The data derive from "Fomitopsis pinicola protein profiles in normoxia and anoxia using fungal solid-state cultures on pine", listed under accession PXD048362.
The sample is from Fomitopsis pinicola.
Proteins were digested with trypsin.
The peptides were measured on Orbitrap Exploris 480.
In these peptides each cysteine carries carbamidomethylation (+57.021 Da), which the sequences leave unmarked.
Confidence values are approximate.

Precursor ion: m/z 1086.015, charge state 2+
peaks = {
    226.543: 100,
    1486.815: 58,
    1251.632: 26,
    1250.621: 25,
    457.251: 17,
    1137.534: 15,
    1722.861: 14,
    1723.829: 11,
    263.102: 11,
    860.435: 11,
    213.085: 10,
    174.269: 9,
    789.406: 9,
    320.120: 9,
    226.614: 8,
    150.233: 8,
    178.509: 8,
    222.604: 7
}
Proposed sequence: DFGEPDFIIYNAGQFPANR (0.90)
Modifications: none
Calculated monoisotopic mass: 2170.0120 Da
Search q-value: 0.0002
Stretches of unproven order: D1-F2, P5-I8, Y10-N11, G13-F15, P16-R19
Marked peaks: {"b2": 263.102, "b3": 320.120, "y4": 457.251, "y7": 789.406, "y8": 860.435, "y10": 1137.534, "y11": 1250.621, "y11 isotope": 1251.632, "y15": 1722.861}